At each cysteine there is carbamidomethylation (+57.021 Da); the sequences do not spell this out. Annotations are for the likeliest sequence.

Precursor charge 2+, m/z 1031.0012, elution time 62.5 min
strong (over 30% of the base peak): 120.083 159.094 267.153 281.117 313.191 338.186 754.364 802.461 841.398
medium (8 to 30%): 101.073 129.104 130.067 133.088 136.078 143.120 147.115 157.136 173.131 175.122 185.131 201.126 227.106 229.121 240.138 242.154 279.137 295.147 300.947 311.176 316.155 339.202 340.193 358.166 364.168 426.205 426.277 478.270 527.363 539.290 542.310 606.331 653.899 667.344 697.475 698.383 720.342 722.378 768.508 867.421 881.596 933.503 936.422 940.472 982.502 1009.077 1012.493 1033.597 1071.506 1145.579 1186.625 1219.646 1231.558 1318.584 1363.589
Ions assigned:
- 101.073: Q immonium
- 120.083: F immonium
- 157.136: a2+
- 159.094: W immonium
- 185.131: b2+
- 281.117: y2+
- 313.191: b3+
- 426.277: b4+
Possible peptides:
1. AIQLSNAFTDKEWEFFD | 50%

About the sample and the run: Experimental condition: material: bacterial cells; medium: meat simulation medium; time: exponential growth phase. The digest was prepared with trypsin. Instrument: Q Exactive HF-X; fragmentation: HCD.